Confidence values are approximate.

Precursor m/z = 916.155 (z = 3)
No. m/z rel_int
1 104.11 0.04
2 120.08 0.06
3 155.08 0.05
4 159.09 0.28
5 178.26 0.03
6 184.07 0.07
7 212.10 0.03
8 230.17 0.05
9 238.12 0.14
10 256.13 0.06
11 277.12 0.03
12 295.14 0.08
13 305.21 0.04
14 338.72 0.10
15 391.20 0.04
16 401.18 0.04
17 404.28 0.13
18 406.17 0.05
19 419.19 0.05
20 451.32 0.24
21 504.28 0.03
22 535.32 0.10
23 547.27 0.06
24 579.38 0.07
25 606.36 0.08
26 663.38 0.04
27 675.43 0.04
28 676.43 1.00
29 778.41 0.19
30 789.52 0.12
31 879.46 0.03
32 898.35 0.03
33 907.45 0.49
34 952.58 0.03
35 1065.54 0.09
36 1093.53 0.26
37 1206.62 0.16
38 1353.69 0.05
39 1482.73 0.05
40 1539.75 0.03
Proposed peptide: [TMTpro]-VMAGDEWLFEGPGTYIPQK[TMTpro]
Certainty: 99%
Elemental formula: C115[13C]14H194N24[15N]4O35S; Monoisotopic mass: 2745.4333 Da; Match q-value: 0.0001; Source protein: Major vault protein (Mvp, Q9EQK5); Location: 137-155; Organism: Mus musculus; Residues the ladder does not order: P12-T14
Ions assigned: 451.32 is y1 +K[TMTpro], 579.38 is y2 +Q, 676.43 is y3 +P, 338.72 is y3^2, 789.52 is y4 +I, 952.58 is y5 +Y, 404.28 is b1 +[TMTpro]-V, 535.32 is b2 +M, 606.36 is b3 +A, 663.38 is b4 +G, 778.41 is b5 +D, 907.45 is b6 +E, 1093.53 is b7 +W, 1206.62 is b8 +L, 1353.69 is b9 +F, 1482.73 is b10 +E, 1539.75 is b11 +G, 879.46 is a6, 1065.54 is a7, 155.08 is internal GP, 212.10 is internal GPG, 238.12 is internal PGT-H2O, 256.13 is internal PGT, 277.12 is internal FE, 419.19 is internal PGTY, 120.08 is imm(F), 159.09 is imm(W), 305.21 is whole tag

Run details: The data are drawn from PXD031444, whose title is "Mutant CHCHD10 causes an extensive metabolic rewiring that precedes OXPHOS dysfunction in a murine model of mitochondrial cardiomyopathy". Sampled organism(s): Mus musculus. Sample details: material: heart. Protein digestion was performed with trypsin. Acquisition details: instrument Orbitrap Fusion Lumos, fragmentation HCD.